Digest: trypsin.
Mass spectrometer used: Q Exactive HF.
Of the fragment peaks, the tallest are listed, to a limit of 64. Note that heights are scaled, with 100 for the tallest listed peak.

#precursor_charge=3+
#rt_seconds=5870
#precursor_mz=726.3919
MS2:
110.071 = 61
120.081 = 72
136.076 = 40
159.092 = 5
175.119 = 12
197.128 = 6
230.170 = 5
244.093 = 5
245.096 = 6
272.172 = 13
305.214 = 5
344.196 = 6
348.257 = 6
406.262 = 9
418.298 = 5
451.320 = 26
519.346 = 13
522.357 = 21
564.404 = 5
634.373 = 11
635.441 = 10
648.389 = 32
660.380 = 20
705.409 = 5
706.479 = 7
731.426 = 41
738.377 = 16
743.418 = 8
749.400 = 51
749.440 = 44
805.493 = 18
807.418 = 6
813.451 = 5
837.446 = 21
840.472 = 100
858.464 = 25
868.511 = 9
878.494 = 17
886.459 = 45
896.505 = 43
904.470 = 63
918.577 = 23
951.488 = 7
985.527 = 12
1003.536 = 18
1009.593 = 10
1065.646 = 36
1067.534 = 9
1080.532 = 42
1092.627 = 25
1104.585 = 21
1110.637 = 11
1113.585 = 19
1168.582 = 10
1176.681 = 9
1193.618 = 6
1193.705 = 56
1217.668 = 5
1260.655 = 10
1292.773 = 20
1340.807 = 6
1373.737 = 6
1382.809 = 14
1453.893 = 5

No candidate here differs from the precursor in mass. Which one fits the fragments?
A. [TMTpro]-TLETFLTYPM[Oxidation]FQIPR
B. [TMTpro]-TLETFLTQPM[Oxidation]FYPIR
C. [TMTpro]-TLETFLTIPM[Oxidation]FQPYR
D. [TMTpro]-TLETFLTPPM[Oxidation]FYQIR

A.

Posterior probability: 0.99
Peak labels:
mz,ion
175.119,y1
272.172,y2
660.380,y5
807.418,y6
904.470,y7
1067.534,y8
1168.582,y9
886.459,y14^2
406.262,b1
519.346,b2
648.389,b3
749.440,b4
896.505,b5
1009.593,b6
1110.637,b7
743.418,y6-CH4SO
840.472,y7-CH4SO
1003.536,y8-CH4SO
1104.585,y9-CH4SO
1217.668,y10-CH4SO
731.426,b4-H2O
878.494,b5-H2O
1092.627,b7-H2O
868.511,a5
245.096,int. PM[Oxidation]
120.081,Imm-F
136.076,Imm-Y
305.214,tag ion